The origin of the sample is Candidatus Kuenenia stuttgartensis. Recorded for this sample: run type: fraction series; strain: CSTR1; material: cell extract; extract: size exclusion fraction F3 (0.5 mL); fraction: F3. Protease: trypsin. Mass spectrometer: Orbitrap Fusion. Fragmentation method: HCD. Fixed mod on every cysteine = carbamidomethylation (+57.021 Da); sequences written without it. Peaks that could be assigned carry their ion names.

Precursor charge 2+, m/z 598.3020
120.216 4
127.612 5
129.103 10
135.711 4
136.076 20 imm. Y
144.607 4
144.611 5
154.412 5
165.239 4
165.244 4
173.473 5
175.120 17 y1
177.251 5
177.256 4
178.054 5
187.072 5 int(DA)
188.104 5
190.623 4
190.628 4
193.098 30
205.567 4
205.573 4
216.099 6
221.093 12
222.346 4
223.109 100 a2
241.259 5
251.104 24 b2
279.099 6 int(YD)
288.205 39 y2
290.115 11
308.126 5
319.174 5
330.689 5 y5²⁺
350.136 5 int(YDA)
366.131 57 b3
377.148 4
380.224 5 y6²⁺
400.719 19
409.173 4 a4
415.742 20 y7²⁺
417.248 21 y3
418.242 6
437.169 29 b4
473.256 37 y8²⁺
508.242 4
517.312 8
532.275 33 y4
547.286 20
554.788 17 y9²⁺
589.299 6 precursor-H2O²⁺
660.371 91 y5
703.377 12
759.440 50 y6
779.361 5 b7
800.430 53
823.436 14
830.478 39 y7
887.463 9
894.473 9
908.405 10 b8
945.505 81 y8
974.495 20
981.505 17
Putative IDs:
1. SYDAVKDEIR [0.99]
Modified residues: none
Elemental formula: C51H82N14O19
Explained intensity: 67%
Backbone bonds with an ion: 9 of 9
Taxon: Kuenenia stuttgartiensis
Measured neutral mass: 1194.589 Da
Order not fixed by the main ion series: none